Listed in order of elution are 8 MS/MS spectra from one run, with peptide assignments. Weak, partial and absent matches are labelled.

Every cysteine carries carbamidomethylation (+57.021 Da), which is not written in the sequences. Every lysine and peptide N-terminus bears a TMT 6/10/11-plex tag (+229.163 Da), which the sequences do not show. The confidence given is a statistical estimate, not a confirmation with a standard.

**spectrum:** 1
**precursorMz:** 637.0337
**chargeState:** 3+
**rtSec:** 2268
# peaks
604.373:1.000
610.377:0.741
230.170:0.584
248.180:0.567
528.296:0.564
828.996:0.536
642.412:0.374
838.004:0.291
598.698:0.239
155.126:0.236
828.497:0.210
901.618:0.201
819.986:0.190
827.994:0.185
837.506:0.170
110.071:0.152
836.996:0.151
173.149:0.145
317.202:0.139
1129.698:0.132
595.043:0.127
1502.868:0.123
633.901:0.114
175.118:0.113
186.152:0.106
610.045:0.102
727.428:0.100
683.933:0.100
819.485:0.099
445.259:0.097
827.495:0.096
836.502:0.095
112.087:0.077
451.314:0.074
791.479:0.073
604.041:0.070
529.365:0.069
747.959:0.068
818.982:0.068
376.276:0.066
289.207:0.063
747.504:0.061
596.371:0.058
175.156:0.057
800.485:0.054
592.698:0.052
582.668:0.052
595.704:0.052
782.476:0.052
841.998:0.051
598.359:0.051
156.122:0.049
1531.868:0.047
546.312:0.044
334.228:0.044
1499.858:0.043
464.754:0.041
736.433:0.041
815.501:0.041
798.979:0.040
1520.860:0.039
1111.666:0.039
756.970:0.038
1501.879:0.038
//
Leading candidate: SQT(+79.97)PERPAKK - firm
Monoisotopic mass: 1908.0802 Da
Error: -0.5 ppm
Share of listed intensity explained: 37%
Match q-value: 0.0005
Precursor neutral mass: 1908.079 Da
Peak labels: 112.087: imm. R-NH3, 230.170: intact tag, 289.207: a1, 317.202: b1, 376.276: y1, 445.259: b2, 451.314: y4^2+, 528.296: b3-H3PO4, 529.365: y5^2+, 604.373: precursor-H3PO4^3+, 633.901: y7-NH3^2+, 642.412: y7^2+, 683.933: y8-H3PO4^2+, 747.959: y9-H3PO4^2+, 901.618: y4

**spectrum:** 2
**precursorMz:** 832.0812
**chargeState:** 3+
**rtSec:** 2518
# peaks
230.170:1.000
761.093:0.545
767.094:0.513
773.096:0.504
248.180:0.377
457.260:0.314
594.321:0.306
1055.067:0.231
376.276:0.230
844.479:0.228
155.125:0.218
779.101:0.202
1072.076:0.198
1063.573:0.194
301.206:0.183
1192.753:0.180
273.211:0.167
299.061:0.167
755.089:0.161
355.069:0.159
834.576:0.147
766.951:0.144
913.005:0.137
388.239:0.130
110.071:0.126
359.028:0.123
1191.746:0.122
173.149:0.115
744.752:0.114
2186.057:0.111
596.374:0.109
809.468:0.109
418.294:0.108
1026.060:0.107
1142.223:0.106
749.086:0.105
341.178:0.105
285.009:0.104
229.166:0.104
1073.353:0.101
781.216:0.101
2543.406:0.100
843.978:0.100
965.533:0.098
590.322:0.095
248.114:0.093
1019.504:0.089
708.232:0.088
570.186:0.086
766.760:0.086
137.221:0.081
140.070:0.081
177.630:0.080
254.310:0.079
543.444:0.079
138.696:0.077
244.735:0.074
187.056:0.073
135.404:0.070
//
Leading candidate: ASS(+79.97)HSS(+79.97)QTQGGGSVTKK - tentative; alternatively ASS(+79.97)HSSQT(+79.97)QGGGSVTKK - speculative; alternatively ASSHS(+79.97)S(+79.97)QTQGGGSVTKK - speculative; alternatively ASSHS(+79.97)SQT(+79.97)QGGGSVTKK - speculative
The fragments leave the site open.
Precursor neutral mass: 2493.222 Da
Peak labels (top candidate): 110.071: imm. H, 230.170: intact tag, 273.211: a1, 301.206: b1, 341.178: b5-H3PO4^2+, 376.276: y1, 388.239: b2, 457.260: b3-H3PO4, 594.321: b4-H3PO4, 596.374: y8^2+, 809.468: y12-H3PO4^2+, 834.576: y3, 1191.746: y8, 1192.753: y8 M+1

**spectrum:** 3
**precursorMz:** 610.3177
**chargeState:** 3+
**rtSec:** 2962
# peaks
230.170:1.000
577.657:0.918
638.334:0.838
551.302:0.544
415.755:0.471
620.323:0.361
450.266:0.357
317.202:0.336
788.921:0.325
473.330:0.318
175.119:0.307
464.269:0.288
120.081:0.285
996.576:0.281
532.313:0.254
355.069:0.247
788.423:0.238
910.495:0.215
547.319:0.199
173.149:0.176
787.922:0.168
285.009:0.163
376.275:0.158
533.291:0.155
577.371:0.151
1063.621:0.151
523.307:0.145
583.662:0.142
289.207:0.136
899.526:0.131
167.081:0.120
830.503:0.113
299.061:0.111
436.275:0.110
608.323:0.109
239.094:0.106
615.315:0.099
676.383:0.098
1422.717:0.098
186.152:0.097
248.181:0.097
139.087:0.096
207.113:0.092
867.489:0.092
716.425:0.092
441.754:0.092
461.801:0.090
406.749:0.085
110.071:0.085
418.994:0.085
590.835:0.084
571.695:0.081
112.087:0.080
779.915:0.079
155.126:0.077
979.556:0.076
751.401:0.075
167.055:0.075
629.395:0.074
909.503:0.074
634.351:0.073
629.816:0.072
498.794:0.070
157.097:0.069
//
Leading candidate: SFSSPPS(+79.97)PSNKR - firm
Monoisotopic mass: 1827.9286 Da
Error: +1.5 ppm
Share of listed intensity explained: 60%
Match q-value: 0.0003
Precursor neutral mass: 1827.931 Da
Peak labels: 112.087: imm. R-NH3, 120.081: imm. F, 175.119: y1, 230.170: intact tag, 289.207: a1, 317.202: b1, 406.749: y5-H2O^2+, 415.755: y5^2+, 436.275: a2, 450.266: y6-H3PO4^2+, 464.269: b2, 498.794: y7-H3PO4^2+, 523.307: a3, 533.291: b3-H2O, 547.319: y8-H3PO4^2+, 551.302: b3, 577.657: precursor-H3PO4^3+, 590.835: y9-H3PO4^2+, 620.323: b4-H2O, 629.395: y3-NH3, 634.351: y10-H3PO4^2+, 638.334: b4, 716.425: y4-NH3, 830.503: y5, 899.526: y6-H3PO4, 996.576: y7-H3PO4

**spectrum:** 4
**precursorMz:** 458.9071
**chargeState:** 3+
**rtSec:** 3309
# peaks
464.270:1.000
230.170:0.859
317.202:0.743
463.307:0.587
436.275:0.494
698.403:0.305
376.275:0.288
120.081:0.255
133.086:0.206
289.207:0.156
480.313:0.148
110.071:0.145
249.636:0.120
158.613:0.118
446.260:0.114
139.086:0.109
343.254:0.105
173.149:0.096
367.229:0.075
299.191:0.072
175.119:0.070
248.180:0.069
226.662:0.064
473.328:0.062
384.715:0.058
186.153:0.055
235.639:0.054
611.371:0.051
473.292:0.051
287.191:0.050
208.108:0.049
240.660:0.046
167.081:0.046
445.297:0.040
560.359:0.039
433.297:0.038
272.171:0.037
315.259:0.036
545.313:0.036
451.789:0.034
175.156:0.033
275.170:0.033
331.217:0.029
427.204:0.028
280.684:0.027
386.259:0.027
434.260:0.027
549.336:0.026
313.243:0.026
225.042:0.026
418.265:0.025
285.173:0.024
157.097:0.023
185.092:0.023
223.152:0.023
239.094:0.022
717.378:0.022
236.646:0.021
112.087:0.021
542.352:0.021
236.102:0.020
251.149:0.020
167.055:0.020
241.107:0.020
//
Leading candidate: SFPSS(+79.97)PSK - fair; alternatively SFPS(+79.97)SPSK - speculative
The fragments leave the site open.
Precursor neutral mass: 1373.699 Da
Peak labels (top candidate): 120.081: imm. F, 157.097: int PS-CO, 167.081: int PS-H2O, 185.092: int PS, 223.152: y2-H2O^2+, 230.170: intact tag, 272.171: y3-NH3^2+, 280.684: y3^2+, 289.207: a1, 317.202: b1, 376.275: y1, 436.275: a2, 445.297: y2-H2O, 446.260: b2-H2O, 463.307: y2, 464.270: b2, 542.352: y3-H2O, 560.359: y3, 717.378: b5-H3PO4

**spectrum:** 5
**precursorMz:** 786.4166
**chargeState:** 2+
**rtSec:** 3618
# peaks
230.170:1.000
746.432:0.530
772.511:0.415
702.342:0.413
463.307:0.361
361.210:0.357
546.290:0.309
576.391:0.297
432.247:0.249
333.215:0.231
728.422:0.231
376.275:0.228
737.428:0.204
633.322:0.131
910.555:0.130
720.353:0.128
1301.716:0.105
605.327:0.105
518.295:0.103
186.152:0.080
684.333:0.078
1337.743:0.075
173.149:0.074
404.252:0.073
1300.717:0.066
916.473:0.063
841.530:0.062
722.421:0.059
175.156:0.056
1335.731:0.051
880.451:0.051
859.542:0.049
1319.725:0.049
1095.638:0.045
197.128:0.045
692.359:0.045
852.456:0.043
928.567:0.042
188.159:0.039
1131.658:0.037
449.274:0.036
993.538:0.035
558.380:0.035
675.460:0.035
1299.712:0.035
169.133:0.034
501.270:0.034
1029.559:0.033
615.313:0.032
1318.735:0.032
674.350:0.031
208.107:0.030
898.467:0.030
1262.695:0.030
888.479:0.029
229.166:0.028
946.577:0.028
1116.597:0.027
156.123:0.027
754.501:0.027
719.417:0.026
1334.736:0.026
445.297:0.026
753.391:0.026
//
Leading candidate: MANSS(+79.97)PVLSK - good
Monoisotopic mass: 1570.8196 Da
Error: -0.6 ppm
Share of listed intensity explained: 65%
Precursor neutral mass: 1570.819 Da
Peak labels: 169.133: int PV-CO, 197.128: int PV, 230.170: intact tag, 333.215: a1, 361.210: b1, 376.275: y1, 404.252: a2, 432.247: b2, 445.297: y2-H2O, 463.307: y2, 518.295: a3, 546.290: b3, 558.380: y3-H2O, 576.391: y3, 605.327: a4, 615.313: b4-H2O, 633.322: b4, 675.460: y4, 702.342: b5-H3PO4, 737.428: precursor-H3PO4^2+, 754.501: y5-H2O, 772.511: y5, 841.530: y6-H3PO4, 898.467: b7-H3PO4, 928.567: y7-H3PO4

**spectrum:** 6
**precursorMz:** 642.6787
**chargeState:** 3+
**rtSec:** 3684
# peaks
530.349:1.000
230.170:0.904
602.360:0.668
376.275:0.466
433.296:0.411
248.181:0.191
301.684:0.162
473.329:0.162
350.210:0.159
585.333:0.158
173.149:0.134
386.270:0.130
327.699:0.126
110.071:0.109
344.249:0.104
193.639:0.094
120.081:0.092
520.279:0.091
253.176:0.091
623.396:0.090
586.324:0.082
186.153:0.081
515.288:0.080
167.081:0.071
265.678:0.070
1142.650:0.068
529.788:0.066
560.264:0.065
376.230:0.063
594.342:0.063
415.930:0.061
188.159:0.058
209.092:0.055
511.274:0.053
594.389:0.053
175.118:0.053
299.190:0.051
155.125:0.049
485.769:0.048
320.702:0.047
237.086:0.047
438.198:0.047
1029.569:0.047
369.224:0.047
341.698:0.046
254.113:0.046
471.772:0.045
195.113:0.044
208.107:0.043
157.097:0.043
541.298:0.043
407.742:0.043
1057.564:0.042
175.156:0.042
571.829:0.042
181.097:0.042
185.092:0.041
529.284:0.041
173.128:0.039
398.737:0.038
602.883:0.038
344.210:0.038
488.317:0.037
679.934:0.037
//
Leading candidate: RFS(+79.97)PPSSSLQPGK - firm
Monoisotopic mass: 1925.0178 Da
Error: -1.8 ppm
Share of listed intensity explained: 60%
Precursor neutral mass: 1925.014 Da
Peak labels: 120.081: imm. F, 157.097: int PS-CO, 167.081: int PS-H2O, 185.092: int PS, 193.639: b1^2+, 195.113: int PP, 230.170: intact tag, 265.678: y3^2+, 301.684: b3-H3PO4^2+, 350.210: b4-H3PO4^2+, 376.275: y1, 386.270: b1, 398.737: b5-H3PO4^2+, 433.296: y2, 485.769: b7-H3PO4^2+, 529.284: b8-H3PO4^2+, 530.349: y3, 602.360: b3-H3PO4, 1057.564: b8-H3PO4

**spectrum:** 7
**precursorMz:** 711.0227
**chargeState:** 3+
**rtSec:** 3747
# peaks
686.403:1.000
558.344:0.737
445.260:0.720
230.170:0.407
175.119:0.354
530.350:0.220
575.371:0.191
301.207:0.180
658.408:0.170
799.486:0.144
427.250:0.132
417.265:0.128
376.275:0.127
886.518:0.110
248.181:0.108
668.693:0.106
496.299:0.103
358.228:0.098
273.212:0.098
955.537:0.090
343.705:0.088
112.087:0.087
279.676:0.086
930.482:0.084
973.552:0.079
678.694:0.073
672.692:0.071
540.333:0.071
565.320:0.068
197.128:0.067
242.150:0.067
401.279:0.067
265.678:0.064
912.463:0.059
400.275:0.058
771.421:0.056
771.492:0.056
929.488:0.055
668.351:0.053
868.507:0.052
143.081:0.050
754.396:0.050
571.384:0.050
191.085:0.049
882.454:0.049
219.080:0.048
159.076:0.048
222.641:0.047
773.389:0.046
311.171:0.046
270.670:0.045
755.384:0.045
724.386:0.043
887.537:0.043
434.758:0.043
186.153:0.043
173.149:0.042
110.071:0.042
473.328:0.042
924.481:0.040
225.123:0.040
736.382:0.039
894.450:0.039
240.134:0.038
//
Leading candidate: AGSLQLSSMSAGNSS(+79.97)LRR - tentative; alternatively AGSLQLSSMSAGNS(+79.97)SLRR - tentative; alternatively AGSLQLSSMS(+79.97)AGNSSLRR - speculative
The fragments leave the site open.
Precursor neutral mass: 2130.046 Da
Peak labels (top candidate): 112.087: imm. R-NH3, 159.076: int SA, 175.119: y1, 191.085: int SM-CO, 219.080: int SM, 230.170: intact tag, 242.150: int LQ, 273.212: a1, 301.207: b1, 358.228: b2, 417.265: a3, 427.250: b3-H2O, 445.260: b3, 530.350: a4, 540.333: b4-H2O, 558.344: b4, 658.408: a5, 686.403: b5, 771.421: y7-H3PO4, 771.492: a6, 799.486: b6, 868.507: b7-H2O, 886.518: b7, 929.488: y9-H3PO4, 955.537: b8-H2O, 973.552: b8

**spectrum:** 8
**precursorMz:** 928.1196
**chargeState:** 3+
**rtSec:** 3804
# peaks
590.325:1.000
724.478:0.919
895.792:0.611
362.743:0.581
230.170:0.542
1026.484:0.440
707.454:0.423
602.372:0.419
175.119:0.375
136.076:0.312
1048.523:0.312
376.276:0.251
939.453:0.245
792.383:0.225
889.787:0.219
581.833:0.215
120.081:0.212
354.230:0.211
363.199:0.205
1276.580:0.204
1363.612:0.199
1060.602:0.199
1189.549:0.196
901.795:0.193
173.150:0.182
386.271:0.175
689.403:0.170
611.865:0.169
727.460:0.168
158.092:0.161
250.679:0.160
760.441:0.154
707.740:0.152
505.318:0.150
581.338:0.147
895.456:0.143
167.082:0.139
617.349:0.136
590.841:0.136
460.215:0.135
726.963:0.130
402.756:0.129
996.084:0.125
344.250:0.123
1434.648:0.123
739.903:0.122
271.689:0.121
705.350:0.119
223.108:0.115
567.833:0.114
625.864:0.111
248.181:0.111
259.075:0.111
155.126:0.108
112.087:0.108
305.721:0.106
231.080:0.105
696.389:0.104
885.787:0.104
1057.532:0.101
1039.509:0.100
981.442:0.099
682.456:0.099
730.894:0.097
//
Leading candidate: RRLS(+79.97)PPSSSAASSYSFSDLNSTR - firm
Monoisotopic mass: 2781.3286 Da
Error: +3.0 ppm
Share of listed intensity explained: 49%
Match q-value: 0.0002
Precursor neutral mass: 2781.337 Da
Peak labels: 112.087: imm. R-NH3, 120.081: imm. F, 136.076: imm. Y, 158.092: y1-NH3, 175.119: y1, 230.170: intact tag, 271.689: b2^2+, 362.743: b4-H3PO4^2+, 363.199: y3, 386.271: b1, 460.215: y4-NH3, 590.325: y5, 625.864: b10-H3PO4^2+, 705.350: y6, 724.478: b4-H3PO4, 792.383: y7, 895.456: precursor-H3PO4^3+, 939.453: y8, 1026.484: y9, 1189.549: y10, 1276.580: y11, 1363.612: y12, 1434.648: y13

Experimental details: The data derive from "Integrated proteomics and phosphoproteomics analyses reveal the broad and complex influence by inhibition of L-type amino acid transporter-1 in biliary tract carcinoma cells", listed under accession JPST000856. The biological source of the sample is Homo sapiens. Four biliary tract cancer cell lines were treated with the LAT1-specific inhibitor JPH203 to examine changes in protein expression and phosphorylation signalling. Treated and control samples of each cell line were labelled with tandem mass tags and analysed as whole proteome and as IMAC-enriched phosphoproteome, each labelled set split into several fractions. Sample details: strain: HuCCT1; material: biliary tract cancer cells; extract: IMAC phosphopeptide enrichment. Enzyme used for proteolysis: trypsin. Run on Q Exactive.